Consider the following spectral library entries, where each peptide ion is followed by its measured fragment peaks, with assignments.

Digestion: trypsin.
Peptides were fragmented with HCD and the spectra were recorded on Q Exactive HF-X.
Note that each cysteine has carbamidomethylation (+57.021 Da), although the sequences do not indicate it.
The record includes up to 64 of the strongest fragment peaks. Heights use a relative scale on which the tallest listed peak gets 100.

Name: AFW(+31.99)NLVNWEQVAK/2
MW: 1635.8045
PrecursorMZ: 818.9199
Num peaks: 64
120.083 59 immonium F
129.104 34 y1-H2O
130.088 11 y1-NH3
130.099 26
136.078 14
143.120 11 internal VA-CO
147.115 24 y1
171.115 16 internal VA
171.151 33
173.073 9
175.089 12
191.085 30
191.120 100 a2
199.111 14
199.147 13
200.142 30 y2-H2O
218.153 24 y2
219.080 18
219.116 69 b2
227.105 11
228.137 41 internal NL
242.153 12
283.145 8
299.176 7 internal QVA
300.158 17
300.939 15
315.115 8
317.222 14 y3
322.159 8
327.208 13 internal NLV
333.124 18 internal W(+31.99)N
342.135 10
366.149 21 internal FW(+31.99)
407.201 9
437.189 17 b3
445.283 18 y4
558.234 7 internal NWEQ
574.327 20 y5
599.235 9
657.303 8
698.302 7
724.380 12
753.057 15
753.387 16
760.407 21 y6
761.423 7
795.420 10
857.429 7 y7-NH3
866.449 9
874.453 63 y7
926.476 10
953.491 20
973.522 62 y8
1055.533 12
1082.535 21
1086.608 17 y9
1091.550 11
1129.074 11
1168.617 8
1169.616 10
1183.624 7 y10-NH3
1195.617 13
1200.652 57 y10
1238.620 13
Chance of being right: 90%

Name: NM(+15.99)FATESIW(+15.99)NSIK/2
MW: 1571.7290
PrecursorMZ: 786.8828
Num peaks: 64
101.073 15
120.083 12 immonium F
129.104 13 y1-H2O
130.088 7 y1-NH3
136.064 18
136.078 47
147.115 18 y1
170.095 26
175.121 13
181.063 38
182.071 9
186.126 17
198.090 12 b2-CH4SO
214.122 6
244.098 5
245.062 12 b2-NH3
260.200 14 y2
262.089 100 b2
267.119 5 internal M(+15.99)F-CO
289.166 11
292.134 6
295.115 6 internal M(+15.99)F
299.143 48
318.185 9
327.138 14
345.160 11 b3-CH4SO
347.233 9 y3
348.075 21
357.200 6
359.269 6
361.188 7
392.133 6 b3-NH3
409.159 30 b3
439.106 12
452.202 12 a4
461.278 11 y4
480.197 13 b4
488.315 9
499.242 6
566.300 6
601.399 5
614.322 10
619.288 6
628.325 10
645.344 64 y5-H2O
663.355 17 y5
680.347 50
732.373 6
769.383 7
776.443 6 y6
863.474 19 y7
888.467 8
953.477 5
992.517 16 y8
1002.558 12
1003.510 11
1093.566 33 y9
1117.589 18
1146.596 6 y10-H2O
1164.605 28 y10
1228.625 9
1245.647 9
1311.674 31 y11
1359.685 13
Chance of being right: 90%